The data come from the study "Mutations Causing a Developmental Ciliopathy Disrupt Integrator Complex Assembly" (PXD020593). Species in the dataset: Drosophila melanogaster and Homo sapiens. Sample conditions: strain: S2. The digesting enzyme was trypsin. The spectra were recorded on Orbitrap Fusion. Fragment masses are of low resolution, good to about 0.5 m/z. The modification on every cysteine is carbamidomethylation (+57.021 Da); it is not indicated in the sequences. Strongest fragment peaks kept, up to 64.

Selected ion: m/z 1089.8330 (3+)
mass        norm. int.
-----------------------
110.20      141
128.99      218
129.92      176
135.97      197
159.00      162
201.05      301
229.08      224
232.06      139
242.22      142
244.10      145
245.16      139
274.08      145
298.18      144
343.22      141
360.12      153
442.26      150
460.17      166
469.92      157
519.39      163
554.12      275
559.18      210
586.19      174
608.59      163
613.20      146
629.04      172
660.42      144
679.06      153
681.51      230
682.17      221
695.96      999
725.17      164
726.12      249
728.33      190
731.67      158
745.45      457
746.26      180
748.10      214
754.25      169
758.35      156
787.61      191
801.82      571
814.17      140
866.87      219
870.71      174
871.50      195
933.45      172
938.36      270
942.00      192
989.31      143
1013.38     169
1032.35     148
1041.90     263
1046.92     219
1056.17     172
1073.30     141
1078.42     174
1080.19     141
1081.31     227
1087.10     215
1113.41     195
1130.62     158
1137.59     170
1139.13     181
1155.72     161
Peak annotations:
- 110.20: immonium H
- 135.97: immonium Y
- 159.00: b2
- 274.08: b3
- 554.12: y4 or b10++
- 695.96: b12++
- 745.45: b13++
- 801.82: b14++
Rank 1: ASDLEGKEFEFHVIPMVDDFDYEPFYK
Match confidence: good
Modified residues: none
Matched intensity: 23%
Backbone bonds with an ion: 5 of 26
Protein: ATP-dependent DNA helicase 2 subunit 1 (Irbp, Q23976)
Residues: 191-217
Species: Drosophila melanogaster
Neutral mass: 3266.477 Da
Order taken from the database: A1-S2, L4-H12, P15-K27